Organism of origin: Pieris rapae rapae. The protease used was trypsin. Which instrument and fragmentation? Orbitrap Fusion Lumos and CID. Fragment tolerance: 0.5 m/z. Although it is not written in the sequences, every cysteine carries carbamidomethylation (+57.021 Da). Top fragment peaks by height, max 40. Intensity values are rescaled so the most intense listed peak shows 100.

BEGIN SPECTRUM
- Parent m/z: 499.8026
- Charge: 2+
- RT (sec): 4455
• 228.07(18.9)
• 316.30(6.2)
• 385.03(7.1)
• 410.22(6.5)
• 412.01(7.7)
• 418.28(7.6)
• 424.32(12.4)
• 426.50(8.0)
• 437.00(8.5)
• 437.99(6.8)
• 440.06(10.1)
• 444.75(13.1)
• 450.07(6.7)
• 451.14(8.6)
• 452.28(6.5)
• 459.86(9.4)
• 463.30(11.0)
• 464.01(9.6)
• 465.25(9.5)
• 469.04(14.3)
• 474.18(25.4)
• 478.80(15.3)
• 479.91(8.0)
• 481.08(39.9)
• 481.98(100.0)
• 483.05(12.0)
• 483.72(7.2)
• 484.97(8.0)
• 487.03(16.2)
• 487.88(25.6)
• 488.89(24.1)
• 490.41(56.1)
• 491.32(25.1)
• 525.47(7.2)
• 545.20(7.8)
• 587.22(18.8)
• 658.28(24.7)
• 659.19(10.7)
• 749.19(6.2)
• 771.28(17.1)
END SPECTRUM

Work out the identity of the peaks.
y4 474.18
y5 +L 587.22
y6 +A 658.28
y7 +I 771.28
b2 +LN 228.07
p-H2O++ 490.41
y6 13C 659.19

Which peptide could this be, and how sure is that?
1. LNIALDALR [confident, 98%]